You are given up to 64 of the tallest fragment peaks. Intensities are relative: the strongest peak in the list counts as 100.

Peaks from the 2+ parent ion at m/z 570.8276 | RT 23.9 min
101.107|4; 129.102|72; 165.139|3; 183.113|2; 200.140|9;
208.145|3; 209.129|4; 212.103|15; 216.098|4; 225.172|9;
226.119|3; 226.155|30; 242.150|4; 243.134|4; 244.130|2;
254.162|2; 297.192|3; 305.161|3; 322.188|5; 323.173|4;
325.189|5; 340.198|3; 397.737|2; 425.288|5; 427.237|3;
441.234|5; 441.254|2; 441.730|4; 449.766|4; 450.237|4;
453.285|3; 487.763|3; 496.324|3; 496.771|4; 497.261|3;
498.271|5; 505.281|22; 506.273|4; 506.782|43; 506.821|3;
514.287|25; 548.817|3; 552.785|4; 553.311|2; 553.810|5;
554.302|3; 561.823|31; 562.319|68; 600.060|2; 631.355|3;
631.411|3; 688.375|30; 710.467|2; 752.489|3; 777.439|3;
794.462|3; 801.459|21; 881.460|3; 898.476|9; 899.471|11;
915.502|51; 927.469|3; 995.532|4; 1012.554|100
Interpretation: KPNIGRQSQL
Conf.: high
Formula: C48H85N17O15
Calculated monoisotopic mass: 1139.6411 Da
Mass error: -0.4 ppm
Explained intensity: 70%
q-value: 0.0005
Protein's organism: Homo sapiens
Peak labels: 1012.55 = y9 | 562.32 = precursor-NH3²⁺ | 915.50 = y8 | 506.78 = y9²⁺ | 561.82 = precursor-H2O²⁺ | 688.38 = y6 | 226.16 = b2 | 505.28 = b9²⁺ | 801.46 = y7 | 212.10 = internal PN | 898.48 = y8-NH3 | 325.19 = internal PNI | 498.27 = y9-NH3²⁺ | 322.19 = b3-H2O | 425.29 = a4 | 209.13 = b2-NH3 | 242.15 = y2-H2O | 995.53 = y9-NH3 | 323.17 = b3-NH3 | 101.11 = a1 | 243.13 = y2-NH3 | 496.77 = b9-NH3²⁺ | 216.10 = internal QS | 453.29 = b4 | 208.15 = b2-H2O | 631.36 = y5 | 340.20 = b3 | 794.46 = b7 | 777.44 = b7-NH3 | 397.74 = b7²⁺ | 441.25 = b8²⁺

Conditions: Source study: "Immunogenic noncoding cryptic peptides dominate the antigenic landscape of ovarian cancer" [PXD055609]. Species of origin: Homo sapiens. The spectra come from peptides that were not subjected to protease digestion. The instrument was Orbitrap Eclipse, and the fragmentation method was HCD.